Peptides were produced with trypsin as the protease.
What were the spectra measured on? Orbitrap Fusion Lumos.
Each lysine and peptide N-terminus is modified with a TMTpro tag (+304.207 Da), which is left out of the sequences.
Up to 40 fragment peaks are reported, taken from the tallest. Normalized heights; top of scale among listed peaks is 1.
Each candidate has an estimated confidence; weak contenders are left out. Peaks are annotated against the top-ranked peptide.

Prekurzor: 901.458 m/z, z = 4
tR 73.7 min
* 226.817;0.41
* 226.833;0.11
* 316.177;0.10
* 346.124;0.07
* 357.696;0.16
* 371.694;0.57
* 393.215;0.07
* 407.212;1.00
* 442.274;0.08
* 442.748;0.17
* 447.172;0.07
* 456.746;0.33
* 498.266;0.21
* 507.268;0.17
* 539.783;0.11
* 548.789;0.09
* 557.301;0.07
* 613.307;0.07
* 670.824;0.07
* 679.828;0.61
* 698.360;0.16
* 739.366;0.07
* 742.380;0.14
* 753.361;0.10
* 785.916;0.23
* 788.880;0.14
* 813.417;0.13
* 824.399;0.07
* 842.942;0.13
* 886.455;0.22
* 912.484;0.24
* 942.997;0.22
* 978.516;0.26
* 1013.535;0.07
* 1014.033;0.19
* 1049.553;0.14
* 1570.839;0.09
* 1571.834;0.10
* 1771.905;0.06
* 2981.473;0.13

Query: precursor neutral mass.
The neutral mass is 3601.803 Da, from (m/z − 1.00728) × 4.

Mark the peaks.
internal TED (346.124); b4 2+ (371.694); b5 2+ (407.212); b1 (442.274); internal TTED (447.172); b6 2+ (456.746); b7-H2O 2+ (498.266); b7 2+ (507.268); b8-H2O 2+ (548.789); b2 (557.301); b9-H2O 2+ (613.307); b10-H2O 2+ (670.824); b10 2+ (679.828); y5 (698.360); b4 (742.380); b11 2+ (753.361); y10 2+ (785.916); b12 2+ (788.880); b5 (813.417); b13 2+ (824.399); y11 2+ (842.942); y12 2+ (886.455); b6 (912.484); y13 2+ (942.997); y14 2+ (978.516); b7 (1013.535); y15 2+ (1014.033); y16 2+ (1049.553); y10 (1570.839); y10 13C (1571.834); y12 (1771.905)

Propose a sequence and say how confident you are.
HDGQAVTTEDFAAAISNPNNKDFTQFR
Confidence: secure

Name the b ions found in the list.
b1, b2, b4, b5, b6, b7, b10, b11, b12 and b13.

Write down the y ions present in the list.
y5, y10, y11, y12, y13, y14, y15 and y16.